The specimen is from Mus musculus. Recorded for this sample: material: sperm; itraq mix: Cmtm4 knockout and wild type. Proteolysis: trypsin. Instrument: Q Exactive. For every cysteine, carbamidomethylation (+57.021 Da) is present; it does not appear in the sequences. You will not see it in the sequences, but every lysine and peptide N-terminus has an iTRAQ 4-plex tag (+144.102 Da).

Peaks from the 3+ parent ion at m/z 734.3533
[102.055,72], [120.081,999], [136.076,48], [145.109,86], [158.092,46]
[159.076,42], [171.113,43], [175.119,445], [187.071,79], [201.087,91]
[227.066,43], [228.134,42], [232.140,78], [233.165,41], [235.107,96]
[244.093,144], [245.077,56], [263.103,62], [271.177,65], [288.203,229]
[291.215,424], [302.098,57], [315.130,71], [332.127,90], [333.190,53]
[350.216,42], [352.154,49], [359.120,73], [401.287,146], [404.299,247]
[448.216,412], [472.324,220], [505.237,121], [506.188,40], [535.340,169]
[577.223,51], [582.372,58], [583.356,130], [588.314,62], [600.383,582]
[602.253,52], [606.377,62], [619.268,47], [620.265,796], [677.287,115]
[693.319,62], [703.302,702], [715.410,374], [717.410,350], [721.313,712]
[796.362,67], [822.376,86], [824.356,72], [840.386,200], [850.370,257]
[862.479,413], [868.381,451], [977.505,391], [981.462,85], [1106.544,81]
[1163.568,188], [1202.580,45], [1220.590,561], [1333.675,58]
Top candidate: STN(+0.98)GDTFLGGEDFDQALLR
Probability: 99%
Also possible: none found
Mods: deamidation on N3
Theoretical neutral mass: 2200.0406 Da
Backbone bonds with an ion: 18 of 18
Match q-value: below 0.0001
Species: Mus musculus
Neutral mass: 2200.038 Da
Interpreted peaks:
[102.055,72] <Imm-E>, [120.081,999] <Imm-F>, [136.076,48] <none>, [145.109,86] <cleaved tag>, [158.092,46] <y1-17>
[159.076,42] <internal GE-28>, [171.113,43] <internal LG>, [175.119,445] <y1>, [187.071,79] <internal GE>, [201.087,91] <none>
[227.066,43] <internal ED-18>, [228.134,42] <internal LGG>, [232.140,78] <b1>, [233.165,41] <none>, [235.107,96] <internal DF-28>
[244.093,144] <internal DQ>, [245.077,56] <internal ED>, [263.103,62] <internal DF>, [271.177,65] <y2-17>, [288.203,229] <y2>
[291.215,424] <none>, [302.098,57] <internal GED>, [315.130,71] <internal DQA>, [332.127,90] <none>, [333.190,53] <b2>
[350.216,42] <none>, [352.154,49] <none>, [359.120,73] <internal GGED>, [401.287,146] <y3>, [404.299,247] <none>
[448.216,412] <b3>, [472.324,220] <y4>, [505.237,121] <b4>, [506.188,40] <internal DFDQ>, [535.340,169] <none>
[577.223,51] <none>, [582.372,58] <none>, [583.356,130] <y5-17>, [588.314,62] <none>, [600.383,582] <y5>
[602.253,52] <b5-18>, [606.377,62] <none>, [619.268,47] <none>, [620.265,796] <b5>, [677.287,115] <none>
[693.319,62] <a6>, [703.302,702] <b6-18>, [715.410,374] <y6>, [717.410,350] <none>, [721.313,712] <b6>
[796.362,67] <none>, [822.376,86] <none>, [824.356,72] <none>, [840.386,200] <a7>, [850.370,257] <b7-18>
[862.479,413] <y7>, [868.381,451] <b7>, [977.505,391] <y8>, [981.462,85] <b8>, [1106.544,81] <y9>
[1163.568,188] <y10>, [1202.580,45] <y11-18>, [1220.590,561] <y11>, [1333.675,58] <y12>